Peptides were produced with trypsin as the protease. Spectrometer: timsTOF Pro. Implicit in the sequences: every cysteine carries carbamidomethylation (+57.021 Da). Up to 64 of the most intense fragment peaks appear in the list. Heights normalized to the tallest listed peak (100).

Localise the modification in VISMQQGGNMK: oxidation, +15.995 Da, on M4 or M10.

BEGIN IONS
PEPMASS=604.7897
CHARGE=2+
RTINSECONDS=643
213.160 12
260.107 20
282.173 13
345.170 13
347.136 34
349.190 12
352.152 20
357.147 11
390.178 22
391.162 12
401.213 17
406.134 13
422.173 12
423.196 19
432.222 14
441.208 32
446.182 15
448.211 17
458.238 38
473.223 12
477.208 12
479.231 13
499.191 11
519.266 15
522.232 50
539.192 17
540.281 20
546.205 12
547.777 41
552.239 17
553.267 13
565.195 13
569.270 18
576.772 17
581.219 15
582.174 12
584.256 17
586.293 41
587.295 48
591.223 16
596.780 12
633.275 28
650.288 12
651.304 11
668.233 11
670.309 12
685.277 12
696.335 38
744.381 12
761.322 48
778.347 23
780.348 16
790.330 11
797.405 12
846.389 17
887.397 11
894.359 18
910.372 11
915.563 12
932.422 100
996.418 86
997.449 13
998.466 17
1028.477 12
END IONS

Placement on M10 fits y5 at 522.232, y6 at 650.288 and y7 at 778.347; placement on M4 does not. The modified residue is M10: VISMQQGGNM(ox)K.

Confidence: high, 99%
Matched peaks:
932.422 → y9-CH4SO
996.418 → y9
522.232 → y5
761.322 → y7-NH3
586.293 → y6-CH4SO
347.136 → internal SMQ
778.347 → y7
390.178 → y3-H2O
401.213 → y4-CH4SO
998.466 → b10-CH4SO
213.160 → b2
650.288 → y6
391.162 → y3-NH3